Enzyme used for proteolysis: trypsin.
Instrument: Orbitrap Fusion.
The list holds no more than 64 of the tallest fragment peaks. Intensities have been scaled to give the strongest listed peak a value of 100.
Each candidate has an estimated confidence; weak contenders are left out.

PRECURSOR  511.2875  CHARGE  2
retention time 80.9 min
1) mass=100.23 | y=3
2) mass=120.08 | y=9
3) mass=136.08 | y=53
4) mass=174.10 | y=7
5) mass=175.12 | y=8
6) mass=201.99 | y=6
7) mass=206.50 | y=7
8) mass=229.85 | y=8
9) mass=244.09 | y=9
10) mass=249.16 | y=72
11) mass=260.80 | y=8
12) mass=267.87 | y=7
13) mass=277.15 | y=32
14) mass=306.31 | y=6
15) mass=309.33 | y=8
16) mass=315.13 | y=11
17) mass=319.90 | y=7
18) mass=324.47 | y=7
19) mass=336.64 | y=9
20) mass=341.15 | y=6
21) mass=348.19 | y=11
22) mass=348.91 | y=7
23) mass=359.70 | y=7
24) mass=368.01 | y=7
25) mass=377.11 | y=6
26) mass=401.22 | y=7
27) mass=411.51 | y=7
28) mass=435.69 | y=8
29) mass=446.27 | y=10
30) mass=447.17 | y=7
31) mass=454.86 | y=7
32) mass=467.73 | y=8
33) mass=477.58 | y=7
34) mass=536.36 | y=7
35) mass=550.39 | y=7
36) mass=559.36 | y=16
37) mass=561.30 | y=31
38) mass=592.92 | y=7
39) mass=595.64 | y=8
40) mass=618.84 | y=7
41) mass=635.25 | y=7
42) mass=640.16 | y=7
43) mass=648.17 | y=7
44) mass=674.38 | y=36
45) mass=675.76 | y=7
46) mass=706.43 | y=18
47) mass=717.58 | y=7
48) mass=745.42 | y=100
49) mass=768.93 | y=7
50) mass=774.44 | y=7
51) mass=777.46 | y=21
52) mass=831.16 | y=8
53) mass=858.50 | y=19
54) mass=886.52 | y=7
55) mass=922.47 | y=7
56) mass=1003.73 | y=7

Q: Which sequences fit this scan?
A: YLALDSLAR [0.99]

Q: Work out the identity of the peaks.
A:
ion	m/z
Imm-Y	136.08
y1	175.12
a2	249.16
b2	277.15
b3	348.19
y4	446.27
y5	561.30
y6	674.38
y7	745.42
y8	858.50